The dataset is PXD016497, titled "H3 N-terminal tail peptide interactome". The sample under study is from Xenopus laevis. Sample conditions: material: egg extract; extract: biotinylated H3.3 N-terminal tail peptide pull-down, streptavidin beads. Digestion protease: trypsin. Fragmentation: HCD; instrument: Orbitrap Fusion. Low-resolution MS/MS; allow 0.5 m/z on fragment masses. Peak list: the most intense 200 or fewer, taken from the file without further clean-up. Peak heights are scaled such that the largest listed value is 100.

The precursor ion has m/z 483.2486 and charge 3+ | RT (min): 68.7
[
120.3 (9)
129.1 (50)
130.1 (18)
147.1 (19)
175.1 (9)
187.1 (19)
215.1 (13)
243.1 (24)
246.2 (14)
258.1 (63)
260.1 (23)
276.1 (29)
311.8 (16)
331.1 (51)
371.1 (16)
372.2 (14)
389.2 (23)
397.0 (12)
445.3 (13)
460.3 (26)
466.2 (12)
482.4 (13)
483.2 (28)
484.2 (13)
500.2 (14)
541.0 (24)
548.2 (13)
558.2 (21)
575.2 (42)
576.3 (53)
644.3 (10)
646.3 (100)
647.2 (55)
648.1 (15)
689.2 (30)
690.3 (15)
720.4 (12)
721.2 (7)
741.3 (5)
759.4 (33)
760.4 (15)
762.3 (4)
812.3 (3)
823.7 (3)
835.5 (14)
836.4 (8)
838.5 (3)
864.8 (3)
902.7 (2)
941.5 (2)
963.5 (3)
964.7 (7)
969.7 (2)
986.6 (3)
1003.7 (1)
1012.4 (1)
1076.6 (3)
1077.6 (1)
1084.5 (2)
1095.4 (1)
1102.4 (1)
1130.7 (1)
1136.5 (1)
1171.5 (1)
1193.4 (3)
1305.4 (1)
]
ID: MQAMNILAGELEK
Match confidence: secure, 99%
Modifications: none | Elemental formula: C61H106N16O20S2 | Observed mass: 1446.724 Da
Peak identities:
- y1-18, 129.1
- y1, 147.1
- b2-17, 243.1
- y2-18, 258.1
- b2, 260.1
- y2, 276.1
- b3, 331.1
- y3, 389.2
- b9^2, 466.2
- y4-18, 500.2
- a5, 548.2
- b5-18, 558.2
- y5, 575.2
- b5, 576.3
- y6, 646.3
- y6 isotope, 647.2
- b6, 689.2
- b6 isotope, 690.3
- y7-18, 741.3
- y7, 759.4
- y7 isotope, 760.4
- y9, 986.6